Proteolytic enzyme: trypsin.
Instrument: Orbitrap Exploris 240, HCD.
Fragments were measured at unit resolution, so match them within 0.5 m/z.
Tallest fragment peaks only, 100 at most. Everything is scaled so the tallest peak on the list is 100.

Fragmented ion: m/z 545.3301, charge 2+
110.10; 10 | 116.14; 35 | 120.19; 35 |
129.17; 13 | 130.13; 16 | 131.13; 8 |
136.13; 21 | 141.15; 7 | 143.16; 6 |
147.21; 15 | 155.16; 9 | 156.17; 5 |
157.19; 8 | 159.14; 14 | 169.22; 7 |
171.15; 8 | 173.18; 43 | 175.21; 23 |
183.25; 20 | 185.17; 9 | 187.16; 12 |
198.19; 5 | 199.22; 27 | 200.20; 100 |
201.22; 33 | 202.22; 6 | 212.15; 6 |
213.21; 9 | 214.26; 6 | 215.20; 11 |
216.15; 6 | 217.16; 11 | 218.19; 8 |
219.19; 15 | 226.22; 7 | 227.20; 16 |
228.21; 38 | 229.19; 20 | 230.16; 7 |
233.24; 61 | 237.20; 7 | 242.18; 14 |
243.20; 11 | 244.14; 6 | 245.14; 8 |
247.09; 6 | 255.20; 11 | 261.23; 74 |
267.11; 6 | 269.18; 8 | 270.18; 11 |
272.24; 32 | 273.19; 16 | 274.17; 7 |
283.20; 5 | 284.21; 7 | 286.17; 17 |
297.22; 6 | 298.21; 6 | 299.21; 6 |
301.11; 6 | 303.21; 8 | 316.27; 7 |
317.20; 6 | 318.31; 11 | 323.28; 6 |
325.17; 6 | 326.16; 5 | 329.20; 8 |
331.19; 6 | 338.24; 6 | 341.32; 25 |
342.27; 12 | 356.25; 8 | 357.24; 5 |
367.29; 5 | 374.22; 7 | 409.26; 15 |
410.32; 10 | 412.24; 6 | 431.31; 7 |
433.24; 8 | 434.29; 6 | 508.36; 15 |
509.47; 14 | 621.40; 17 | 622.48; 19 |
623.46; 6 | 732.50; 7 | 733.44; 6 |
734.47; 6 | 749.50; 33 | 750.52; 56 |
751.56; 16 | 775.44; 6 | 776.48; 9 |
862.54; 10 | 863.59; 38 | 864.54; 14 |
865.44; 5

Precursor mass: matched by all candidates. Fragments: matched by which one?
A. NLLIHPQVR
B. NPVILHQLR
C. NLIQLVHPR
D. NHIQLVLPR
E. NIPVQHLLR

C (NLIQLVHPR).

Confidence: very high, 99%
Peak annotations:
175.21 y1
272.24 y2
409.26 y3
508.36 y4
621.40 y5
749.50 y6
862.54 y7
228.21 b2
341.32 b3
157.19 y1-H2O
732.50 y6-NH3
323.28 b3-H2O
200.20 a2
110.10 imm H